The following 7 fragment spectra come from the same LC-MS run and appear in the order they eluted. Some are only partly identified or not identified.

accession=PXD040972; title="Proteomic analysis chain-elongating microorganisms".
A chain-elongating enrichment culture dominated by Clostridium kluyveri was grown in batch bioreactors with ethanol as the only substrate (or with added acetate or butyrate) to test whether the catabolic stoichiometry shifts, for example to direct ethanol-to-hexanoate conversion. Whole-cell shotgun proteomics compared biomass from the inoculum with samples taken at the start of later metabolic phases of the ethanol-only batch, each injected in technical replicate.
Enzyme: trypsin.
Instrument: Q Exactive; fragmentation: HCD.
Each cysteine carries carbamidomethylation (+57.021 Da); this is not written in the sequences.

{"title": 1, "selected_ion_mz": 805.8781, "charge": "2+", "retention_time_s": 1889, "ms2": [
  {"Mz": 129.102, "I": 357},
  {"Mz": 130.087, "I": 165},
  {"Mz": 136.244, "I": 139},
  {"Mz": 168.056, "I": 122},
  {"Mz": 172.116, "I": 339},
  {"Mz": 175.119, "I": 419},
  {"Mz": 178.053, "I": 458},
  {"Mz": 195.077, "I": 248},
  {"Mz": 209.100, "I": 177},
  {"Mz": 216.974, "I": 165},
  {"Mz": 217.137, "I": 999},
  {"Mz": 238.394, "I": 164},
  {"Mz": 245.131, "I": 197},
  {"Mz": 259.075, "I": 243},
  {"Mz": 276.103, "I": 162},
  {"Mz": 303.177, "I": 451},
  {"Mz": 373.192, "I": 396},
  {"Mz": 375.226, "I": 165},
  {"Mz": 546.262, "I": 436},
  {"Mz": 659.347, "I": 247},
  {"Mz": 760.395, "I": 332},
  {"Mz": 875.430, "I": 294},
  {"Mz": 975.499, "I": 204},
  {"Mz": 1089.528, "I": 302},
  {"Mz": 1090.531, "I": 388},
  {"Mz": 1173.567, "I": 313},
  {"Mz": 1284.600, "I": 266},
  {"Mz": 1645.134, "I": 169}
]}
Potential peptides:
- MIQM[Oxidation]NTNTLNEQR at M+2 98%
Matched intensity: 52%
What each peak is:
m/z 175.119: y(1)
m/z 303.177: y(2)
m/z 546.262: y(4)
m/z 659.347: y(5)
m/z 760.395: y(6)
m/z 1089.528: y(9)
m/z 245.131: b(2)
m/z 373.192: b(3)
m/z 217.137: a(2)
m/z 276.103: internal QM[Oxidation]
m/z 1090.531: y(9) iso1

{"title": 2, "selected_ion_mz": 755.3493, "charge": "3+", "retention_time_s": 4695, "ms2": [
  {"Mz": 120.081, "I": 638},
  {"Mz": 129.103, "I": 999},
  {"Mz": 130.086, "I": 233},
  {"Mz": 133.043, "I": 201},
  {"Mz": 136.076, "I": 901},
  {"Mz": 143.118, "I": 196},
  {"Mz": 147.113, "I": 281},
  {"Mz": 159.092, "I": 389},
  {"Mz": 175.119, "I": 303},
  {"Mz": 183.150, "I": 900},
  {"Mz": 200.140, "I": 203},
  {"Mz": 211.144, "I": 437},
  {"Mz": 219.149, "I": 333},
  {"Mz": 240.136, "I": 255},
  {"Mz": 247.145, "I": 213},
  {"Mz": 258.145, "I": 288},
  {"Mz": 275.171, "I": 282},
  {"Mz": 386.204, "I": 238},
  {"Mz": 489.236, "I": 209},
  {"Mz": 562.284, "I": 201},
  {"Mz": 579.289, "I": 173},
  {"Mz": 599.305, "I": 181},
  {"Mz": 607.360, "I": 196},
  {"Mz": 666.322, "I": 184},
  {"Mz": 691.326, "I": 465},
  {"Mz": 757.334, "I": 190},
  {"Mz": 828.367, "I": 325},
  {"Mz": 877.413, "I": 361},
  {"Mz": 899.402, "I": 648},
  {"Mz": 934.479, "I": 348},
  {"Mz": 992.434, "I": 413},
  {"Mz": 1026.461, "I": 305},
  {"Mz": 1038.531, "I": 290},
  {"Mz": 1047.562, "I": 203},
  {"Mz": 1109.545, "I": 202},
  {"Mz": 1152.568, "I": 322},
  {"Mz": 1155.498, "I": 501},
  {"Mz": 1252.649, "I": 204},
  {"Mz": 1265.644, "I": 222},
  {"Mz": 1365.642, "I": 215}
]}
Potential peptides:
- SAHTSLCAAPIYDWGTEEQK 90%
Matched intensity: 67%
Termini: one end was not made by the enzyme
What each peak is:
m/z 147.113: y(1)
m/z 275.171: y(2)
m/z 691.326: y(6)
m/z 877.413: y(7)
m/z 992.434: y(8)
m/z 1155.498: y(9)
m/z 1365.642: y(11)
m/z 757.334: b(7)
m/z 828.367: b(8)
m/z 899.402: b(9)
m/z 1109.545: b(11)
m/z 129.103: y(1)-H2O
m/z 130.086: y(1)-NH3
m/z 258.145: y(2)-NH3
m/z 386.204: y(3)-H2O
m/z 579.289: b(6)-H2O
m/z 183.150: internal PI-CO
m/z 211.144: internal PI
m/z 240.136: internal AAP
m/z 489.236: internal PIYD
m/z 133.043: C(cam) immonium
m/z 136.076: Y immonium
m/z 159.092: W immonium

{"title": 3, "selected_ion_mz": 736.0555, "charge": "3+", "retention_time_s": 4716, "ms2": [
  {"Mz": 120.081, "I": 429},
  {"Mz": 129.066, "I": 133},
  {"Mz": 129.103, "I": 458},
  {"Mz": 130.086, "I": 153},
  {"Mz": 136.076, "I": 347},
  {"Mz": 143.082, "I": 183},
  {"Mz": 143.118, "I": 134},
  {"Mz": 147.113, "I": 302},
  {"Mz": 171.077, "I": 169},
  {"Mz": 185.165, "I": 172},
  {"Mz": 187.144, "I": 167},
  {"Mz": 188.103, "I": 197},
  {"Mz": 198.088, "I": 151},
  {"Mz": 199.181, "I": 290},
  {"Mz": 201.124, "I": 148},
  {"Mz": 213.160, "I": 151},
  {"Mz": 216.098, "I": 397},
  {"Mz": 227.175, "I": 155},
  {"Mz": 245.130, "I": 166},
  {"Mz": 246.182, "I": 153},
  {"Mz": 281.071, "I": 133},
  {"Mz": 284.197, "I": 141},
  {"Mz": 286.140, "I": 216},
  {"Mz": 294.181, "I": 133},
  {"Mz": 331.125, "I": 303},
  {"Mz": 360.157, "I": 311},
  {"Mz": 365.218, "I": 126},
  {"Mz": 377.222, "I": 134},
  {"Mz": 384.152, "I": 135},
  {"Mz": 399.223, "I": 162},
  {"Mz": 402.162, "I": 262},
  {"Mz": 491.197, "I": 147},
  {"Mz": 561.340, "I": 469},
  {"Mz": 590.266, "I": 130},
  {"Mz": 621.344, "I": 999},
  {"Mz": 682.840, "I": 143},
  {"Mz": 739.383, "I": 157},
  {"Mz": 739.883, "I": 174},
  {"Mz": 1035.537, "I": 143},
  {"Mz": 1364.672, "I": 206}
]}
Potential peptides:
- NTDAVLIIGSNAAEHHPVAFK at M+2 99%
Matched intensity: 64%
What each peak is:
m/z 147.113: y(1)
m/z 294.181: y(2)
m/z 365.218: y(3)
m/z 561.340: y(5)
m/z 1035.537: y(9)
m/z 1364.672: y(13)
m/z 682.840: y(13)++
m/z 739.383: y(14)++
m/z 216.098: b(2)
m/z 331.125: b(3)
m/z 402.162: b(4)
m/z 129.103: y(1)-H2O
m/z 130.086: y(1)-NH3
m/z 198.088: b(2)-H2O
m/z 384.152: b(4)-H2O
m/z 188.103: a(2)
m/z 143.082: internal AA
m/z 185.165: internal VL-CO
m/z 199.181: internal LI-CO
m/z 213.160: internal VL
m/z 227.175: internal LI
m/z 284.197: internal AVL
m/z 286.140: internal DAV
m/z 399.223: internal DAVL
m/z 120.081: F immonium
m/z 739.883: y(14)++ iso1

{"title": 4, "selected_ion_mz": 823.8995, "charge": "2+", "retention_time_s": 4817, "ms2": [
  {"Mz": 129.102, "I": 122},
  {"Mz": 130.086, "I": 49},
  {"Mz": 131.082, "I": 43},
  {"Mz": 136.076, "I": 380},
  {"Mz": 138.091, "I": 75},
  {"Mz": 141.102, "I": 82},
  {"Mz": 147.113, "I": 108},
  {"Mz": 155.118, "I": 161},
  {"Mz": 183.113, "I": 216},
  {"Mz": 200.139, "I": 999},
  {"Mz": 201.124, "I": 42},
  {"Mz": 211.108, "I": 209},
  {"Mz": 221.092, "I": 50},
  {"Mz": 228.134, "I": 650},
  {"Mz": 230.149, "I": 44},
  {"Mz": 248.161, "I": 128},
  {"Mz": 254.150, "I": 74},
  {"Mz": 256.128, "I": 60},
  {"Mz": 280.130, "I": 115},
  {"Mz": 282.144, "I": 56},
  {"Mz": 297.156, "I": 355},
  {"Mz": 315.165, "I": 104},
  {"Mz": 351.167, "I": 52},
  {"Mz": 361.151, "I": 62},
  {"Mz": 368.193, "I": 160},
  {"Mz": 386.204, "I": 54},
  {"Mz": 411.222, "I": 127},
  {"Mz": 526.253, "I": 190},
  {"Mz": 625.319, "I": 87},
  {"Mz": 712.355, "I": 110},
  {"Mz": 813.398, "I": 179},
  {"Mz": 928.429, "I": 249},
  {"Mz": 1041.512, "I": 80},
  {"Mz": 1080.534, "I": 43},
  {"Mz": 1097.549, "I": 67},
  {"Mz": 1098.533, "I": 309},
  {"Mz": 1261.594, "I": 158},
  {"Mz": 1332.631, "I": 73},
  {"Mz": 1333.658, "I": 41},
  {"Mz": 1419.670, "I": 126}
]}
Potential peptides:
- NLSAYGLN[Deamidated]TSVDYTK 99%
Matched intensity: 86%
What each peak is:
m/z 147.113: y(1)
m/z 248.161: y(2)
m/z 411.222: y(3)
m/z 526.253: y(4)
m/z 625.319: y(5)
m/z 712.355: y(6)
m/z 813.398: y(7)
m/z 928.429: y(8)
m/z 1041.512: y(9)
m/z 1098.533: y(10)
m/z 1261.594: y(11)
m/z 1332.631: y(12)
m/z 1419.670: y(13)
m/z 228.134: b(2)
m/z 315.165: b(3)
m/z 386.204: b(4)
m/z 129.102: y(1)-H2O
m/z 130.086: y(1)-NH3
m/z 230.149: y(2)-H2O
m/z 1080.534: y(10)-H2O
m/z 211.108: b(2)-NH3
m/z 297.156: b(3)-H2O
m/z 368.193: b(4)-H2O
m/z 200.139: a(2)
m/z 183.113: internal LS-H2O
m/z 201.124: internal LS
m/z 221.092: internal YG
m/z 136.076: Y immonium

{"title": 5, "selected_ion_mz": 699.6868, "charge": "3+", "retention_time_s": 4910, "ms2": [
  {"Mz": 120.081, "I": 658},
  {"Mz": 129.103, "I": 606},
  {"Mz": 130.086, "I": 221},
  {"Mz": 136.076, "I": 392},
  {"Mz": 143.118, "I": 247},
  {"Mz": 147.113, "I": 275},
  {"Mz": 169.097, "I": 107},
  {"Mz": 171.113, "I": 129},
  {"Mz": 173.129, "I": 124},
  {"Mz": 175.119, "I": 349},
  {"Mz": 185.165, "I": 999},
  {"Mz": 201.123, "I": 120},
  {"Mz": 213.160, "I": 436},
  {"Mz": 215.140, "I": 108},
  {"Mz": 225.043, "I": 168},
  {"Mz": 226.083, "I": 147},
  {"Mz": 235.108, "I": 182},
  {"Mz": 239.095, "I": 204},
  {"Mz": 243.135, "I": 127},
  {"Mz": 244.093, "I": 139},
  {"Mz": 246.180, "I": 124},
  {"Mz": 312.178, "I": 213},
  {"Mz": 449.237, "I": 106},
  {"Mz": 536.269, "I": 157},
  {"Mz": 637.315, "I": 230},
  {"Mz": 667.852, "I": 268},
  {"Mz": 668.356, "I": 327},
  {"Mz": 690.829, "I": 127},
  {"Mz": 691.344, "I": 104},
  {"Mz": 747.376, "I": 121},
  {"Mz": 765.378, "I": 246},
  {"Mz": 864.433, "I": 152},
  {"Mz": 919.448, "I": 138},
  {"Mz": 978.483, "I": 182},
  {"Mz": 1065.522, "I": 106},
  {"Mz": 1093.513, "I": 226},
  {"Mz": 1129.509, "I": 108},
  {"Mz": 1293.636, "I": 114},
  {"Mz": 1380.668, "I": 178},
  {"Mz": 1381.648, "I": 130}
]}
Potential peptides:
- VLENFISSLDNVQTSHHR at M+1 85%
- VLEN[Deamidated]FISSLDNVQTSHHR 15%
Deamidation and a 13C precursor both add about 1 Da.
Matched intensity: 58%
What each peak is under the best match:
m/z 175.119: y(1)
m/z 312.178: y(2)
m/z 449.237: y(3)
m/z 536.269: y(4)
m/z 637.315: y(5)
m/z 765.378: y(6)
m/z 864.433: y(7)
m/z 978.483: y(8)
m/z 1093.513: y(9)
m/z 1293.636: y(11)
m/z 1380.668: y(12)
m/z 690.829: y(12)++
m/z 747.376: y(13)++
m/z 213.160: b(2)
m/z 185.165: a(2)
m/z 173.129: internal IS-CO
m/z 201.123: internal IS
m/z 215.140: internal LE-CO
m/z 226.083: internal EN-H2O
m/z 243.135: internal LE
m/z 244.093: internal EN
m/z 120.081: F immonium

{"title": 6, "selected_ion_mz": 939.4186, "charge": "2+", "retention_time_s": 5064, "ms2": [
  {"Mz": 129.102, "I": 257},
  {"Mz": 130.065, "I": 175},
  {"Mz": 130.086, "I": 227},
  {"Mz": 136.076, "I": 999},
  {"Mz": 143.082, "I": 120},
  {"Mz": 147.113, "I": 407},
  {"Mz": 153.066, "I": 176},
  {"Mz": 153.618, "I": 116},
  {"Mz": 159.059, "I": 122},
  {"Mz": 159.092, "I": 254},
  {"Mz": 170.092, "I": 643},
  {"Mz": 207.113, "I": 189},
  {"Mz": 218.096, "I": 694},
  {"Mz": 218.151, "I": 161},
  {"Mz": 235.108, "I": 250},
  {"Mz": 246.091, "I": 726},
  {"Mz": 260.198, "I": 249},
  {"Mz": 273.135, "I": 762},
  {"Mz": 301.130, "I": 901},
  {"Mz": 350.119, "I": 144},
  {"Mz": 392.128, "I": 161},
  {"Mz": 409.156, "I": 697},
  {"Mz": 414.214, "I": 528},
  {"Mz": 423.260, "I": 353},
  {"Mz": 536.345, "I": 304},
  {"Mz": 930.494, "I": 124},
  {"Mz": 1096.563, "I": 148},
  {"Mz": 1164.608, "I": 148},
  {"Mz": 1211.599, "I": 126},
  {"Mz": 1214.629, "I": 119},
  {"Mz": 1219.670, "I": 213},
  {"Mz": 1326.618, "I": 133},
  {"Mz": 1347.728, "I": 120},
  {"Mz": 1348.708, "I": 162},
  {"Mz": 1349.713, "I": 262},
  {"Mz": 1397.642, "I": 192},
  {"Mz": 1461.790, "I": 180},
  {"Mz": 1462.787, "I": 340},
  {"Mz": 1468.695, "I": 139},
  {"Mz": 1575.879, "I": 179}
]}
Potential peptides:
- NMYAADDGNCEVLYLK at M+2 80%
- NMYAADDGN[Deamidated]CEVLYLK at M+1 10%
Deamidation and a 13C precursor both add about 1 Da.
What each peak is under the best match:
m/z 147.113: y(1)
m/z 260.198: y(2)
m/z 423.260: y(3)
m/z 536.345: y(4)
m/z 246.091: b(2)
m/z 409.156: b(3)
m/z 129.102: y(1)-H2O
m/z 130.086: y(1)-NH3
m/z 392.128: b(3)-NH3
m/z 218.096: a(2)
m/z 136.076: Y immonium

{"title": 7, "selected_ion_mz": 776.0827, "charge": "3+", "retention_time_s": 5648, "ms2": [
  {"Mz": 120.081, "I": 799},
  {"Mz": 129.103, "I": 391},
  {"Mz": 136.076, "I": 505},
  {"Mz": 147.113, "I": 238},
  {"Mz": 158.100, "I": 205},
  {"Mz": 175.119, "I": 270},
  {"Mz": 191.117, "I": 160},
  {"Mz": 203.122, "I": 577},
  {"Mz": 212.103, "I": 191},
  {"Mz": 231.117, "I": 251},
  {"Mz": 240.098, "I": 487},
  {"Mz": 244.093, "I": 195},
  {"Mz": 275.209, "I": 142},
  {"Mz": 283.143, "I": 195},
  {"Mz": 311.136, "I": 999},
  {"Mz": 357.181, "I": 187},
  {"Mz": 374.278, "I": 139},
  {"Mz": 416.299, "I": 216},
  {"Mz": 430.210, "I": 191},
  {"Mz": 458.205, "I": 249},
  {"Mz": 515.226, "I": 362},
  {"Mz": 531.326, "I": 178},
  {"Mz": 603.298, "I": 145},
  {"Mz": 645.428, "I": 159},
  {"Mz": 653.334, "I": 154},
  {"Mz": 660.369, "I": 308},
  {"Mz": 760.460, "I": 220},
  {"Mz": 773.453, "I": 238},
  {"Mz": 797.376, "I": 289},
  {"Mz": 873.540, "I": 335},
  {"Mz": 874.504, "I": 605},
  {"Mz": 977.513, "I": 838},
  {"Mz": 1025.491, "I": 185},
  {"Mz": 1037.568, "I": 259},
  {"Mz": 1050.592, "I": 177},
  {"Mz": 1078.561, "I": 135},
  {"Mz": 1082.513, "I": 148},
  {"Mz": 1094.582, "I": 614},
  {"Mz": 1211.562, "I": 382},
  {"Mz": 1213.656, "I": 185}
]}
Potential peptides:
- EARPDLDIDGELQLDASLVKK at M+1 98%
Matched intensity: 21%
What each peak is:
m/z 147.113: y(1)
m/z 275.209: y(2)
m/z 374.278: y(3)
m/z 645.428: y(6)
m/z 760.460: y(7)
m/z 873.540: y(8)
m/z 797.376: b(7)
m/z 1025.491: b(9)
m/z 1082.513: b(10)
m/z 1211.562: b(11)
m/z 129.103: y(1)-H2O